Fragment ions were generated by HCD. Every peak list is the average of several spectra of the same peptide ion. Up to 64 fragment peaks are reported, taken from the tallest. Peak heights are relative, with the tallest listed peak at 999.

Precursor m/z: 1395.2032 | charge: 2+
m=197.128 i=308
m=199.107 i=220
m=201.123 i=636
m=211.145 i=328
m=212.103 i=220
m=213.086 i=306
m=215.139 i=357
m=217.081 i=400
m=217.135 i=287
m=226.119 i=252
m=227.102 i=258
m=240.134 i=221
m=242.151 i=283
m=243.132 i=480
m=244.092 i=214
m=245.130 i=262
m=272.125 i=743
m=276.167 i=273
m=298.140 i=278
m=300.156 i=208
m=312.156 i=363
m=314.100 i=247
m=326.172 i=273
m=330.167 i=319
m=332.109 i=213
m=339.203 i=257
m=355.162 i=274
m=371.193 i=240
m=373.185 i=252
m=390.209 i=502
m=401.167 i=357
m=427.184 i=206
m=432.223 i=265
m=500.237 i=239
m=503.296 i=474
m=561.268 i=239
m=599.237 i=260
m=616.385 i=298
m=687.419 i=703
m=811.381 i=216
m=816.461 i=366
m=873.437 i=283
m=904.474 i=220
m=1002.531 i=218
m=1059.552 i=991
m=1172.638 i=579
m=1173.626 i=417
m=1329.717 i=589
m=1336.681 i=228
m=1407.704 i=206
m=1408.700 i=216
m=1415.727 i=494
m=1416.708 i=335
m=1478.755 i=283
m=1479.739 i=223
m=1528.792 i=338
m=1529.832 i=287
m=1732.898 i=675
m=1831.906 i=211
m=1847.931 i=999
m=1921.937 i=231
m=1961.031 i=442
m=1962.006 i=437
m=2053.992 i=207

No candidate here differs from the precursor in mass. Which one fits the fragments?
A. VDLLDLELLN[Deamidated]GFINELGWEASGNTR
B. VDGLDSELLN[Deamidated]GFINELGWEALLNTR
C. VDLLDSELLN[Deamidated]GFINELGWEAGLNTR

Answer: B (VDGLDSELLN[Deamidated]GFINELGWEALLNTR). Series b and y, matched ions: 2 for A, 16 for B and 3 for C.

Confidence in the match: confident
Peaks accounted for: 276.17 -> y2; 390.21 -> y3; 503.30 -> y4; 616.39 -> y5; 687.42 -> y6; 816.46 -> y7; 1002.53 -> y8; 1059.55 -> y9; 1172.64 -> y10; 1415.73 -> y12; 1528.79 -> y13; 1732.90 -> y15; 1847.93 -> y16; 1961.03 -> y17; 272.13 -> b3; 500.24 -> b5; 373.19 -> y3-NH3; 1336.68 -> y24-H2O++; 811.38 -> b8-H2O; 215.14 -> int EL-CO; 217.08 -> int SE; 243.13 -> int EL; 244.09 -> int NE; 300.16 -> int ELG; 312.16 -> int SEL-H2O; 314.10 -> int DSE-H2O; 330.17 -> int SEL; 332.11 -> int DSE; 401.17 -> int DGLD; 432.22 -> int GFIN; 1173.63 -> y10 13C; 1416.71 -> y12 13C; 1962.01 -> y17 13C